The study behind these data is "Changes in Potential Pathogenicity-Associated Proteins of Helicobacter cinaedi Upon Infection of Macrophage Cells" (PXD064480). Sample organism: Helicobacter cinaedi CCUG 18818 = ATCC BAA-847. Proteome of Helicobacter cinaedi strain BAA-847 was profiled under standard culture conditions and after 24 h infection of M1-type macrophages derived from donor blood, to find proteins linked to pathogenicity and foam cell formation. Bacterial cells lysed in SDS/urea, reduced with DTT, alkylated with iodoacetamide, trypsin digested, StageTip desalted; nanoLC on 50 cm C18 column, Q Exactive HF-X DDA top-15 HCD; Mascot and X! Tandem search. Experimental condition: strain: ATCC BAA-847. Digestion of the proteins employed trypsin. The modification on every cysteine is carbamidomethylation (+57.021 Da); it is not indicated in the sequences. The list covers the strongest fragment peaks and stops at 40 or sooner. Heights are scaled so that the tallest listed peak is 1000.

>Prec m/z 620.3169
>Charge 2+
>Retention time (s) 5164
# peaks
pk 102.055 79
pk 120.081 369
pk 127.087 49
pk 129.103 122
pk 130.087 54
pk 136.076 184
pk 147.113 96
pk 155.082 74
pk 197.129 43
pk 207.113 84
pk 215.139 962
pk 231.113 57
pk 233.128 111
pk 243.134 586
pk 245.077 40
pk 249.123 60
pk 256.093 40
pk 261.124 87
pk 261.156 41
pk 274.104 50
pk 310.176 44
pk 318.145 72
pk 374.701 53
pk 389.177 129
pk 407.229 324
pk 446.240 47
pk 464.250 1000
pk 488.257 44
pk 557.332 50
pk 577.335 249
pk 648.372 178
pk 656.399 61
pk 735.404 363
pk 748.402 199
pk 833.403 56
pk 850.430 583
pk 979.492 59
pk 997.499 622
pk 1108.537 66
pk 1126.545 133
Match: IEFN(deam)SAIGPYK
How sure: high, 99%
Other candidates: none in contention
Mods: deamidation on N4 | Matched intensity: 89% | Taxon: Helicobacter cinaedi | Precursor neutral mass: 1238.619 Da | Residues whose order the peaks leave open: none
Explained peaks:
  102.06 imm E
  120.08 imm F
  127.09 int(GP-CO)
  129.10 y_1-H2O
  130.09 y_1-NH3
  136.08 imm Y
  147.11 y_1
  155.08 int(GP)
  215.14 a_2
  233.13 int(PY-CO)
  243.13 b_2
  256.09 int(N(deam)SA-H2O)
  261.12 int(PY)
  274.10 int(N(deam)SA)
  310.18 y_2
  318.15 int(GPY)
  407.23 y_3
  446.24 y_4-H2O
  464.25 y_4
  577.34 y_5
  648.37 y_6
  735.40 y_7
  833.40 b_8
  850.43 y_8
  979.49 y_9-H2O
  997.50 y_9
  1108.54 y_10-H2O
  1126.55 y_10